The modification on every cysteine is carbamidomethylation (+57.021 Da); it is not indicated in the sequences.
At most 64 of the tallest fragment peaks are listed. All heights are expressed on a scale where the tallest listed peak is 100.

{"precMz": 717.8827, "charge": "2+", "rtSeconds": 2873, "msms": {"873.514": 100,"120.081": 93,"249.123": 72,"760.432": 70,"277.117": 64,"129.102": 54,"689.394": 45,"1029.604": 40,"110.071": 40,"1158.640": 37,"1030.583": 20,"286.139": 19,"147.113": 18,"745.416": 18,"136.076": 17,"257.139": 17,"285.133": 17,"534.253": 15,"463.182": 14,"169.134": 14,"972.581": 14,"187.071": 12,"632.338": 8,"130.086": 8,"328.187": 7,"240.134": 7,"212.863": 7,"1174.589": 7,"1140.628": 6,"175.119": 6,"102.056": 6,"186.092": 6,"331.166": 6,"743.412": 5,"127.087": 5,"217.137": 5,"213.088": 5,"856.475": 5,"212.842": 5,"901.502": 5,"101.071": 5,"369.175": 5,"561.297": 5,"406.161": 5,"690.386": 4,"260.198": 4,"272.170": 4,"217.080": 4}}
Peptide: FEQ[Deamidated]GVLAGLRSEK
Match confidence: 99%
Modifications: deamidation on Q3
Explained intensity: 71%
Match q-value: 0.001
Protein: ATP synthase subunit alpha (atpA, A0A1I7NTI0)
Fragment ions:
* 873.514 = y8
* 120.081 = immonium F
* 249.123 = a2
* 760.432 = y7
* 277.117 = b2
* 129.102 = y1-H2O
* 689.394 = y6
* 1029.604 = y10
* 1158.640 = y11
* 286.139 = internal Q[Deamidated]GV
* 147.113 = y1
* 463.182 = b4
* 972.581 = y9
* 187.071 = internal Q[Deamidated]G
* 130.086 = y1-NH3
* 1140.628 = y11-H2O
* 102.056 = immonium E
* 406.161 = b3
* 217.080 = internal SE

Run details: The origin of the sample is Hyphomicrobium sp. MC8b. The sample was digested using trypsin. Instrument for these spectra: Q Exactive HF.